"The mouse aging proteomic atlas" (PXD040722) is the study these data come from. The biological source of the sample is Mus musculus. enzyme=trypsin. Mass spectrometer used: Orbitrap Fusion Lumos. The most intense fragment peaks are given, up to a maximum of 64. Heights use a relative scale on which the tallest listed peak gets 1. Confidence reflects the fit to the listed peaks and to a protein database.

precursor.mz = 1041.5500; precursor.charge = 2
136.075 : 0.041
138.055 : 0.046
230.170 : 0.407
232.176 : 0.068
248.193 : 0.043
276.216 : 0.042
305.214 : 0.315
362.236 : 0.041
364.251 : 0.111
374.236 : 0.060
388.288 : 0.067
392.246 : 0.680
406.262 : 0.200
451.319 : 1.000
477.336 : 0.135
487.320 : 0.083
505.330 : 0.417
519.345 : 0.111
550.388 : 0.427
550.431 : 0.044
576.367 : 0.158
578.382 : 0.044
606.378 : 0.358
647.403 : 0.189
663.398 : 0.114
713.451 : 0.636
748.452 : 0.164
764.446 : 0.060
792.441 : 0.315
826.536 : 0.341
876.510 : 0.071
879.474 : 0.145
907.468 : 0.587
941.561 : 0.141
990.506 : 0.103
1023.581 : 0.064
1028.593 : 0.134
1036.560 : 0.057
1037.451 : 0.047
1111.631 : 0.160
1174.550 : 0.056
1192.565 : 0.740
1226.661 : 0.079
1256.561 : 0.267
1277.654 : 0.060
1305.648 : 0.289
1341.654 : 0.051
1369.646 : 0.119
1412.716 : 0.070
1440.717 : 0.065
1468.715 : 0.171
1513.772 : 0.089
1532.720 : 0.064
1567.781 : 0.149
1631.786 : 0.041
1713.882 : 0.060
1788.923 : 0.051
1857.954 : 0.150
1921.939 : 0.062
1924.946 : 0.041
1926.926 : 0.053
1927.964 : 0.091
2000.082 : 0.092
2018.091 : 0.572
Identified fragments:
- y1+ +K(tmtpro), 451.32
- y2+ +V, 550.39
- y3+ +Y, 713.45
- y4+ +I, 826.54
- y5+ +D, 941.56
- y6+ +S, 1028.59
- b1+ +(tmtpro)-S, 392.25
- b2+ +I, 505.33
- b3+ +T, 606.38
- b4+ +G, 663.40
- b5+ +E, 792.44
- b6+ +D, 907.47
- b9+ +M(ox)SD, 1256.56
- b10+ +I, 1369.65
- b11+ +Y, 1532.72
- b12+ +V, 1631.79
- y7-CH4SO+, 1111.63
- y8-CH4SO+, 1226.66
- y10-CH4SO+, 1412.72
- y11-CH4SO+, 1513.77
- b2-H2O+, 487.32
- b7-CH4SO+, 990.51
- b9-CH4SO+, 1192.57
- b10-CH4SO+, 1305.65
- b11-CH4SO+, 1468.72
- b12-CH4SO+, 1567.78
- a1+, 364.25
- a2+, 477.34
- a3+, 578.38
- a5+, 764.45
- a6+, 879.47
- a10+, 1341.65
- imm. Y, 136.08
- tag ion, 305.21
ID: (tmtpro)-SITGEDM(ox)SDIYVK(tmtpro) [99%]
Mods: a TMTpro tag on the N-terminus, oxidation on M7 and a TMTpro tag on K13; Chemical formula: C78[13C]14H150N16[15N]4O31S; Calculated monoisotopic mass: 2081.0848 Da; Precursor error: +0.3 ppm; Matched intensity: 72%; Backbone bonds with an ion: 12 of 12; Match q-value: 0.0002; Protein match: Myoferlin (Myof, Q69ZN7); Organism: Mus musculus; Measured neutral mass: 2081.085 Da; Order not shown by the fragments: none